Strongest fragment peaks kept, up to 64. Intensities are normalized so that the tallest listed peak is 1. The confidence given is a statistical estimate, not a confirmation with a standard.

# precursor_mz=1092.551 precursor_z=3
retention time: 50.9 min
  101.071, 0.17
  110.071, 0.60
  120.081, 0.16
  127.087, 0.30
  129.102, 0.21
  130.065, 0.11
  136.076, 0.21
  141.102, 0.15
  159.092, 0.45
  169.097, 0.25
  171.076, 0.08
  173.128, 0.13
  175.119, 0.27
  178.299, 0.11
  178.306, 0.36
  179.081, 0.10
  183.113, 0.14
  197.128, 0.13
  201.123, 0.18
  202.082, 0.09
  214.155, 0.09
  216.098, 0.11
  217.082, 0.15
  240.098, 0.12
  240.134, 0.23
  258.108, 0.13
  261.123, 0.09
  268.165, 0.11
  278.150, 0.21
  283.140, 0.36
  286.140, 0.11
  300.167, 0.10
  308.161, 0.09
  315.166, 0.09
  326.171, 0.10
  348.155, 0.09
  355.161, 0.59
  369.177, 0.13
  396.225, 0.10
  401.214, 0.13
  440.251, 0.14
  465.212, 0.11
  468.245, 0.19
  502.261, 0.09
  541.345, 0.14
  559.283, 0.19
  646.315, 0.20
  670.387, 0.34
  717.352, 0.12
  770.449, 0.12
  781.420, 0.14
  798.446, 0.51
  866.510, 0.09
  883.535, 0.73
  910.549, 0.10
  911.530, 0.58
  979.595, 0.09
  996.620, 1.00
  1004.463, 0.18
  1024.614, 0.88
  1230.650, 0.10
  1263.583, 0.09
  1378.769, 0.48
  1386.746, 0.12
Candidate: RVTLAEQIIPAADLSEQISTAGTEASGTGNM[+15.9949]K (0.60); or other (0.40)
Measured neutral mass: 3274.631 Da
Peak labels:
101.071 immonium Q
120.081 b2-NH3(2+)
129.102 y1-H2O
216.098 internal ASG
240.134 internal PAA
258.108 internal AAD
355.161 internal PAAD
401.214 y4-CH4SO
465.212 y4
468.245 internal PAADL
502.261 y5-CH4SO
541.345 b5
559.283 y6-CH4SO
646.315 y7-CH4SO
670.387 b6
717.352 y8-CH4SO
770.449 a7
781.420 b7-NH3
798.446 b7
883.535 a8
911.530 b8
996.620 a9
1004.463 y11-CH4SO
1024.614 b9
1263.583 y14-CH4SO
1378.769 b13

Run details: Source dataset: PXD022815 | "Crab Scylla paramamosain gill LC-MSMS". Material from Scylla paramamosain was analysed. The protease here was trypsin. The peptide ions were fragmented by HCD; the mass spectrometer was Orbitrap Fusion Lumos.